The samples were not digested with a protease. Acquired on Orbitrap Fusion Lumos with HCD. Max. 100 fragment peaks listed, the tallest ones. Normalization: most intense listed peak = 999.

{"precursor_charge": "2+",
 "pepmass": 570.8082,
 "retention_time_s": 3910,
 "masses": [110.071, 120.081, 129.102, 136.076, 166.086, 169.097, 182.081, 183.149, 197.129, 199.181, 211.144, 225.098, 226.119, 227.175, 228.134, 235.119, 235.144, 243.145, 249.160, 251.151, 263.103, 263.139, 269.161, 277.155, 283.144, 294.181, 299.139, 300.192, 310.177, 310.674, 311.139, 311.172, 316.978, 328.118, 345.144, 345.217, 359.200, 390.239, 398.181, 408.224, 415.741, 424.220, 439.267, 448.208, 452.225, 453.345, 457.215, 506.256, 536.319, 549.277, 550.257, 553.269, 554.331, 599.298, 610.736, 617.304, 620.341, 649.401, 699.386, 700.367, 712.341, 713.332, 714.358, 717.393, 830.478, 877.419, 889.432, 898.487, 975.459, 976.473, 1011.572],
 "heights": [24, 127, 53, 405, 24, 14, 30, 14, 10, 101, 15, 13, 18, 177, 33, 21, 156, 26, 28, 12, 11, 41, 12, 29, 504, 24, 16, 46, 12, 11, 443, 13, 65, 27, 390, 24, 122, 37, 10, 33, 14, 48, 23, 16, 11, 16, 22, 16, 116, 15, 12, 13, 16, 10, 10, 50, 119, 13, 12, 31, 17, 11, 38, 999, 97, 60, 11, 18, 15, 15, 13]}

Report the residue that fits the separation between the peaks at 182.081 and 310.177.
The separation is 128.096, consistent with lysine (K) at residue mass 128.095.

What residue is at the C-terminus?
Y = tyrosine.

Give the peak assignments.
182.081 -> y(1) +Y, 310.177 -> y(2) +K, 620.341 -> y(5) +PVN, 310.674 -> y(5)^2, 359.200 -> y(6)^2 +P, 830.478 -> y(7) +I, 415.741 -> y(7)^2, 311.139 -> b(2) +FY, 424.220 -> b(3) +I, 717.393 -> b(6) +PPV, 506.256 -> y(4)-17, 700.367 -> y(6)-17, 699.386 -> b(6)-18, 283.144 -> a(2), 183.149 -> internal IP-28, 197.129 -> internal PV, 211.144 -> internal IP, 243.145 -> internal NK, 249.160 -> internal YI-28, 277.155 -> internal YI, 294.181 -> internal PPV, 311.172 -> internal PVN, 408.224 -> internal PPVN, 439.267 -> internal PVNK, 536.319 -> internal PPVNK, 120.081 -> immonium F, 136.076 -> immonium Y

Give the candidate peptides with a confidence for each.
* FYIPPVNKY (prob. 99%)

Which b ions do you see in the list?
b2, b3 and b6.

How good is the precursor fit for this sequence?
Against the calculated m/z of 570.8080, the error is +0.3 ppm.